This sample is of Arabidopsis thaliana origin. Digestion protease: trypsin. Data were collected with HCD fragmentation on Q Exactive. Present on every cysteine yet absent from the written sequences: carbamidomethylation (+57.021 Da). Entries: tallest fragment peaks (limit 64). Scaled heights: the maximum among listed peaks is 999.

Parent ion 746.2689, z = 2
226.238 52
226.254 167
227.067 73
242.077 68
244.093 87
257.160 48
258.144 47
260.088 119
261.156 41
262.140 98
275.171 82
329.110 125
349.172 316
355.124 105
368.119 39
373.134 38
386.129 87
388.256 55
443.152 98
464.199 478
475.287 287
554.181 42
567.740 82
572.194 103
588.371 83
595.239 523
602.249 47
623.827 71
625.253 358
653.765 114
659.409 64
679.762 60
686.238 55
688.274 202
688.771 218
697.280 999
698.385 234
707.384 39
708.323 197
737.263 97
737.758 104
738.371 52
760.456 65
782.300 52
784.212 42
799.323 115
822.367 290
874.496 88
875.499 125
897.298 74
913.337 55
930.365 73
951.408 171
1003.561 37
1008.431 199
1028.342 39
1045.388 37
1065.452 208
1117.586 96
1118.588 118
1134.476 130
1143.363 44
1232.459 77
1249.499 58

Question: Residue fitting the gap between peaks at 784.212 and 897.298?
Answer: The spacing of 113.086 matches leucine or isoleucine (L/I), whose residue mass is 113.084.

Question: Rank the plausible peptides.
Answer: SGDS[Phospho]GGENLMDSDK
Assignment confidence: 0.99

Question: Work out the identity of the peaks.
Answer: y(2)+ at 262.140, y(3)+ at 349.172, y(4)+ at 464.199, y(5)+ at 595.239, y(6)+ at 708.323, y(7)+ at 822.367, y(8)+ at 951.408, y(9)+ at 1008.431, y(10)+ at 1065.452, y(11)+ at 1232.459, b(3)+ at 260.088, b(8)+ at 784.212, b(9)+ at 897.298, b(10)+ at 1028.342, b(11)+ at 1143.363, y(11)-H3PO4+ at 1134.476, y(11)-H3PO4++ at 567.740, y(12)-H3PO4+ at 1249.499, y(12)-H3PO4++ at 625.253, y(13)-H3PO4++ at 653.765, b(3)-H2O+ at 242.077, b(4)-H3PO4+ at 329.110, b(5)-H3PO4+ at 386.129, b(6)-H3PO4+ at 443.152, b(7)-H3PO4+ at 572.194, b(8)-H3PO4+ at 686.238, b(9)-H3PO4+ at 799.323, b(10)-H3PO4+ at 930.365, b(11)-H3PO4+ at 1045.388, precursor-H3PO4++ at 697.280, precursor-H2O++ at 737.263, precursor-NH3++ at 737.758, int. EN at 244.093